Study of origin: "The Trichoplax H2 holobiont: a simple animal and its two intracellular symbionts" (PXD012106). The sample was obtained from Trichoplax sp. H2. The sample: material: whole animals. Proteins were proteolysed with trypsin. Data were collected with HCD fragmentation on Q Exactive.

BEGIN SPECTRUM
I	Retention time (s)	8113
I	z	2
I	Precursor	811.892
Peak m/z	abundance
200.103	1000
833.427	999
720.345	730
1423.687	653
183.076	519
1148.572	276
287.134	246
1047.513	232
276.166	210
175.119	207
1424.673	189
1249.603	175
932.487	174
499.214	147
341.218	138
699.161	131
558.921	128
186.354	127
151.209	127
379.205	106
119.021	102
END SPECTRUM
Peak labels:
200.103: b2
833.427: y7
720.345: y6
1423.687: y13
183.076: b2-NH3
1148.572: y10
287.134: b3
1047.513: y9
276.166: y2
175.119: y1
932.487: y8
Candidates:
1) AQSSTTDVIC[+57.0215]NAVTR | confident
Mods: carbamidomethylation on C10; Molecular formula: C64H111N21O26S; Calculated monoisotopic mass: 1621.7730 Da; Bond coverage: 9 of 14; From protein: Uncharacterized protein (TRIADDRAFT_60461, B3S898); Residues: 333-347; Observed mass: 1621.769 Da; Order not fixed by the main ion series: A1-Q2, S4-T5, C10-V13